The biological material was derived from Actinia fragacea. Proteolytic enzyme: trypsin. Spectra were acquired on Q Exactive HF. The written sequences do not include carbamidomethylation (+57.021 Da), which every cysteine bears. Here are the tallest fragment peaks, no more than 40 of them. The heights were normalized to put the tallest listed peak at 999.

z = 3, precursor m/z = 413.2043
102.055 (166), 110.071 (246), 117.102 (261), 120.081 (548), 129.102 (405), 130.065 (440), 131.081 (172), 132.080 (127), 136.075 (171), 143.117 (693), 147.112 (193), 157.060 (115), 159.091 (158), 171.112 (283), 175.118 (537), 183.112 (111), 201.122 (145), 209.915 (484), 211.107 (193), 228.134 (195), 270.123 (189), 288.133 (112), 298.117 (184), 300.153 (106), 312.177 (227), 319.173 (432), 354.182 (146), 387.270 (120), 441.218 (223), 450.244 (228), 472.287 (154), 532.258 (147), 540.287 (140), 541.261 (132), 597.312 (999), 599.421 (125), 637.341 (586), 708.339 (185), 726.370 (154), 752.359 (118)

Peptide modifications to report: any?
The answer is no.

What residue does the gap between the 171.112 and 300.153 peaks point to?
For a gap of 129.041, the match is glutamate (E), with residue mass 129.043.

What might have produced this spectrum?
* AVEWDPVEHR [confident]

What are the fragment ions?
y(1) +R = 175.118 | y(2) +H = 312.177 | y(3) +E = 441.218 | y(4) +V = 540.287 | y(5) +P = 637.341 | y(5) 2+ = 319.173 | y(6) +D = 752.359 | b(2) +AV = 171.112 | b(3) +E = 300.153 | a(2) = 143.117 | E immonium = 102.055 | H immonium = 110.071 | W immonium = 159.091

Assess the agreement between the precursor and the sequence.
The calculated value is m/z 413.2035, and the resulting error is +1.9 ppm.

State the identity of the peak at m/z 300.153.
The ion at m/z 300.153 is b(3), corresponding to the first 3 residues (AVE), charge 1+.